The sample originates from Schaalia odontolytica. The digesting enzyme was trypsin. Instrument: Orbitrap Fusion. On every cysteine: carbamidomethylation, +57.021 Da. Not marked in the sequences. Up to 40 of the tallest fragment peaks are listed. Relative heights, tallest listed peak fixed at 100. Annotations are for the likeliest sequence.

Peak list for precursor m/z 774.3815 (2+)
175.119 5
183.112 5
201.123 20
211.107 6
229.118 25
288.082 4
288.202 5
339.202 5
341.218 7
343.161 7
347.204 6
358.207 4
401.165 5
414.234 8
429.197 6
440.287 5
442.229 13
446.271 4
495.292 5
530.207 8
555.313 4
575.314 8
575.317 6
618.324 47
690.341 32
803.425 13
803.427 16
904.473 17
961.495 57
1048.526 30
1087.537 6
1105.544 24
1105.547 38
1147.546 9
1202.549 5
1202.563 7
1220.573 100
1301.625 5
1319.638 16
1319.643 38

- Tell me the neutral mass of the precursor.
  From (m/z − 1.00728) × 2 we get 1546.748 Da.

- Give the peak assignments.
  175.119	y1 +R
347.204	y3 +TA
446.271	y4 +V
575.314	y5 +E
690.341	y6 +D
803.425	y7 +I
904.473	y8 +T
961.495	y9 +G
1048.526	y10 +S
1105.547	y11 +G
1220.573	y12 +D
1319.643	y13 +V
229.118	b2 +EV
1087.537	y11-H2O
1202.563	y12-H2O
1301.625	y13-H2O
211.107	b2-H2O
201.123	a2

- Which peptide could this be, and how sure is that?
  EVVDGSGTIDEVTAR (99%)

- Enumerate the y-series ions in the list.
  y1, y3, y4, y5, y6, y7, y8, y9, y10, y11, y12 and y13.

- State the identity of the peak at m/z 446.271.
  What appears at m/z 446.271 is y4, namely the last 4 residues (VTAR), charge 1+.